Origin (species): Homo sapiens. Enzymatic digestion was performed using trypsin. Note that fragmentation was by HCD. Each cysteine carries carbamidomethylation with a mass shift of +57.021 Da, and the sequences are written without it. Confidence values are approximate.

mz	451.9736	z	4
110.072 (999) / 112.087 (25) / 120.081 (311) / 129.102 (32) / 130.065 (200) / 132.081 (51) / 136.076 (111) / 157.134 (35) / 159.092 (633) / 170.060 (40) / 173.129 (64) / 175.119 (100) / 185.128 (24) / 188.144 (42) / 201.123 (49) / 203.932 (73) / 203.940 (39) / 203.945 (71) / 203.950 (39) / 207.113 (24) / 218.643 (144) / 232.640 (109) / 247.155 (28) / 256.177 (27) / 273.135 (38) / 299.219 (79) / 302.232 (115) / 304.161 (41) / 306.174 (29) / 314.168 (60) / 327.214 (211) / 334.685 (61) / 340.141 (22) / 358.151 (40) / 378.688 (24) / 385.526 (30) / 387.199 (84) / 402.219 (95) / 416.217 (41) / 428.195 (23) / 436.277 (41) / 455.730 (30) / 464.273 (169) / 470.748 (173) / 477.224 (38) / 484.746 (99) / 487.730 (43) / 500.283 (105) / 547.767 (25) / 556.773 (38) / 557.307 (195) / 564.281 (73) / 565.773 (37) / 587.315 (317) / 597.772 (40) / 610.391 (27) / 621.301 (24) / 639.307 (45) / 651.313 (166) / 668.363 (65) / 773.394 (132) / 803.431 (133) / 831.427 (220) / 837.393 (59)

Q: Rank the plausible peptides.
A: RVAHFGYHWSLM(ox)ER
Assignment confidence: 99%

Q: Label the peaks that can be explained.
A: 110.072 = immonium H | 112.087 = immonium R-NH3 | 120.081 = b2-NH3++ | 136.076 = immonium Y | 159.092 = immonium W | 173.129 = int SL-CO | 175.119 = y1 | 201.123 = int SL | 232.640 = b4++ | 256.177 = b2 | 299.219 = a3 | 304.161 = y2 | 306.174 = b5++ | 327.214 = b3 | 334.685 = b6++ | 358.151 = int GYH | 385.526 = b9+++ | 387.199 = y3-CH4SO | 416.217 = b7++ | 436.277 = a4 | 455.730 = y7-CH4SO++ | 464.273 = b4 | 484.746 = b8++ | 487.730 = y7++ | 500.283 = y4-CH4SO | 564.281 = y4 | 565.773 = y9-CH4SO++ | 587.315 = y5-CH4SO | 597.772 = y9++ | 621.301 = b10++ | 651.313 = y5 | 668.363 = b6 | 773.394 = y6-CH4SO | 803.431 = a7 | 831.427 = b7 | 837.393 = y6

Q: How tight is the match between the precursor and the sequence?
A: Since the calculated m/z is 451.9730, the error works out to +1.4 ppm.

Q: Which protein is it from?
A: NADH dehydrogenase [ubiquinone] 1 alpha subcomplex subunit 1 (NDUFA1, O15239), residues 37 to 50.

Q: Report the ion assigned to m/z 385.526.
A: Identity of m/z 385.526: b9+++ - the first 9 residues (RVAHFGYHW), charge 3+.

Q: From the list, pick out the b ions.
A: b2, b3, b4, b5, b6, b7, b8, b9 and b10.